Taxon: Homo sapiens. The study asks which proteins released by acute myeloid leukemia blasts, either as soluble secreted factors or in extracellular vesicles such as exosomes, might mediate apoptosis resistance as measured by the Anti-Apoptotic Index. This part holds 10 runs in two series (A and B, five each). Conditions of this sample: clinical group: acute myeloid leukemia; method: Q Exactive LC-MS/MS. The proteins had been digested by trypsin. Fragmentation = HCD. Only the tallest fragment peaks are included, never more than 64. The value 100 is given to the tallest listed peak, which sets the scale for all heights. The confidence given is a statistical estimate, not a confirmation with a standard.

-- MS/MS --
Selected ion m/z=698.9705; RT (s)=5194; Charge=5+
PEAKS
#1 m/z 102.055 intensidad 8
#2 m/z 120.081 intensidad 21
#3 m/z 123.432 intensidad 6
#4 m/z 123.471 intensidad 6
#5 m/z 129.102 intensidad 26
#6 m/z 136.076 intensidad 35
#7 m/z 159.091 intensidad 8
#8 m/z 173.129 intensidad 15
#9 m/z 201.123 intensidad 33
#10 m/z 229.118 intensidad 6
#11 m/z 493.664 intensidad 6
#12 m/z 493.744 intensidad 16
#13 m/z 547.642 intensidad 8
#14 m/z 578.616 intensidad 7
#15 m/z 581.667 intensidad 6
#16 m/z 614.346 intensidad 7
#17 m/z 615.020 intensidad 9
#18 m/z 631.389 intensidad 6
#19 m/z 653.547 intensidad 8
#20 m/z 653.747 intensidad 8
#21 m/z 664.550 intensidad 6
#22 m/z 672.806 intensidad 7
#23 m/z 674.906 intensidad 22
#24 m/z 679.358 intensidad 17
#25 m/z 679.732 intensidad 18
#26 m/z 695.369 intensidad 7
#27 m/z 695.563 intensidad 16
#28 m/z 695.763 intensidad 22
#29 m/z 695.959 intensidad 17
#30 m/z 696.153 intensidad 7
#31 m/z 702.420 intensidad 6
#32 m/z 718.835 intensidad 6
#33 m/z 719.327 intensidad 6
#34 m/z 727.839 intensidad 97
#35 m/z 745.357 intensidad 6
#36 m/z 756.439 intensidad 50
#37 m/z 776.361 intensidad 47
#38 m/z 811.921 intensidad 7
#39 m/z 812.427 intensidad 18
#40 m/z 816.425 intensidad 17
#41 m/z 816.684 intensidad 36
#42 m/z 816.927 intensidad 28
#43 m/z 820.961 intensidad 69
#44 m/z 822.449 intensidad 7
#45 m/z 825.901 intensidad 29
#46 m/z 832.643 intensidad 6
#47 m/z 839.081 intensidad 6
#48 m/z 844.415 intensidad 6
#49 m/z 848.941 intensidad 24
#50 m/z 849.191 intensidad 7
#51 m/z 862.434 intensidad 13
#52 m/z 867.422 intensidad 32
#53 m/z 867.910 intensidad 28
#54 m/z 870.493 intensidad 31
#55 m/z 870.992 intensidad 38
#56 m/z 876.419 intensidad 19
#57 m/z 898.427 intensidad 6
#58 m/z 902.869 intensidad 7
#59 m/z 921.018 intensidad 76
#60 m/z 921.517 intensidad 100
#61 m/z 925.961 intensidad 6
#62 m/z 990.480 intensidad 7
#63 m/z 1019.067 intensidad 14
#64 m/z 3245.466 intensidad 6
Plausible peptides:
- VEC[Carbamidomethyl]QSHRLTVEDPVTVEYITRYIASLKQR - 90%
Formula: C152H248N44O48S | Monoisotopic mass: 3489.8038 Da | Mass error: +3.5 ppm | Matched intensity: 68% | Protein match: Proteasome subunit alpha type-7 (PSMA7, O14818) | Residues: 89-117 | Species: Homo sapiens | Neutral mass: 3489.816 Da
What each peak is:
imm E	102.055
imm Y	136.076
a2	201.123
b2	229.118
y13+++	547.642
y15+++	614.346
y5	631.389
y11++	674.906
prec-H2O^5	695.369
prec-NH3^5	695.563
prec-NH3^5 iso1	695.763
prec-NH3^5 iso2	695.959
prec-NH3^5 iso3	696.153
y6	702.420
b12-H2O++	718.835
b12-NH3++	719.327
b12++	727.839
y12++	756.439
b13++	776.361
y13++	820.961
b14++	825.901
b15-H2O++	867.422
b15-NH3++	867.910
y14++	870.493
y14++ iso1	870.992
b15++	876.419
y15++	921.018
y15++ iso1	921.517
b16++	925.961
b17++	990.480